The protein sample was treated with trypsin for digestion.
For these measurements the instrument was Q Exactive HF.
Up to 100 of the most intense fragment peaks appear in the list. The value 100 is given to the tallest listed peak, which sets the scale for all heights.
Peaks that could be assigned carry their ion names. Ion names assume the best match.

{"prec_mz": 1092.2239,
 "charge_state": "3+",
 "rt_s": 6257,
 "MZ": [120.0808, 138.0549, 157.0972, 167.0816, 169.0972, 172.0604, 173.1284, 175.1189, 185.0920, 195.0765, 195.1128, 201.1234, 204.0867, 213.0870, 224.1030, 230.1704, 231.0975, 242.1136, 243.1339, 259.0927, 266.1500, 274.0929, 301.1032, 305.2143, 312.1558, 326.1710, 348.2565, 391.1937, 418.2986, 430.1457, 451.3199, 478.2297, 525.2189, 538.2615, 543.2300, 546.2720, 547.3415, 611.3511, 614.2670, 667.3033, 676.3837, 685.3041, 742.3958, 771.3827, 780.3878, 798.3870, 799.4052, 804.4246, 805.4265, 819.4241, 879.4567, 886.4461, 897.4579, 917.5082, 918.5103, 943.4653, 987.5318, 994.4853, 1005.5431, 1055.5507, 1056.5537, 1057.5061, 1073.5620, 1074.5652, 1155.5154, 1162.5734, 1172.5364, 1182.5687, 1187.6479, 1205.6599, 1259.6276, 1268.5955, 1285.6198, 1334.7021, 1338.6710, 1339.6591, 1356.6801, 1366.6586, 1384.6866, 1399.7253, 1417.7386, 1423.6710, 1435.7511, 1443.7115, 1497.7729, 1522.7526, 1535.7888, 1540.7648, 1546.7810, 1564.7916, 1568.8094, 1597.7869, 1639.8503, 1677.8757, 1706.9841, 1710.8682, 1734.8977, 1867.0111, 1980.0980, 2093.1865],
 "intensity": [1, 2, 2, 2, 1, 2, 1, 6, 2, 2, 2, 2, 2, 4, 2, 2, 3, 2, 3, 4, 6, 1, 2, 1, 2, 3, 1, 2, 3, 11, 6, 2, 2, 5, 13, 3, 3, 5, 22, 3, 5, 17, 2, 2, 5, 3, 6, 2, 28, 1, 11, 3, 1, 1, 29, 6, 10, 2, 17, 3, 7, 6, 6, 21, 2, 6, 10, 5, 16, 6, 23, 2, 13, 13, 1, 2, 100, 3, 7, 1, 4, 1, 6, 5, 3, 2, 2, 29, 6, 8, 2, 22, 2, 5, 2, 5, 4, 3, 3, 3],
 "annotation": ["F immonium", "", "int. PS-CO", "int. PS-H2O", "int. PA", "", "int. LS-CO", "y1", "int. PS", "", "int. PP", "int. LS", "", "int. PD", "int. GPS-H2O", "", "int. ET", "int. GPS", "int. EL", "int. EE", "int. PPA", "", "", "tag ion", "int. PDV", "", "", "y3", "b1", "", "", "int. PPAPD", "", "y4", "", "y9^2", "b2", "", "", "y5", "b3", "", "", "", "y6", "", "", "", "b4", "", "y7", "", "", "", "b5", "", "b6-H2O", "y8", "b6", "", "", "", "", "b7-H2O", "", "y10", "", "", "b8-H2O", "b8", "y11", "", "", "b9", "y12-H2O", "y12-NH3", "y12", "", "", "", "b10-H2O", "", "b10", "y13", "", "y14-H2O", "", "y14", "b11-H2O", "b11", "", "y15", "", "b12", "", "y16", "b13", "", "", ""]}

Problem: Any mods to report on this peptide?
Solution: Yes: a TMTpro tag on the N-terminus.

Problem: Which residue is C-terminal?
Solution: Arginine (R)

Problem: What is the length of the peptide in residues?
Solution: It has 27 residues.

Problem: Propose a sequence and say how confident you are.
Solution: (tmtpro)-LEEELSSLETELGPSPPAPDVLEFTDR, 99%

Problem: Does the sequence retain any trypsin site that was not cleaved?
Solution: No missed cleavages.

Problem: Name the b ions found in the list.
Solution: b1, b2, b3, b4, b5, b6, b8, b9, b10, b11, b12 and b13.

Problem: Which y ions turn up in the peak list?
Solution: y1, y3, y4, y5, y6, y7, y8, y9, y10, y11, y12, y13, y14, y15 and y16.